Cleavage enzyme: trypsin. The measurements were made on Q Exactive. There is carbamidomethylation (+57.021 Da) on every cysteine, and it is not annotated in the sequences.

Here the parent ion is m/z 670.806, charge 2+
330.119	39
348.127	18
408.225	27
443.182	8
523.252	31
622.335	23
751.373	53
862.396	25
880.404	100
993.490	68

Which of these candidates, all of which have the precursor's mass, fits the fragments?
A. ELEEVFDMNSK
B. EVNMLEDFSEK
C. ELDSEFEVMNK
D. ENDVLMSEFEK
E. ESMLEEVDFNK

Answer: E

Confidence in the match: very strong
Peaks accounted for: y3 408.225, y4 523.252, y7 880.404, y8 993.490, b3 348.127, y7-H2O 862.396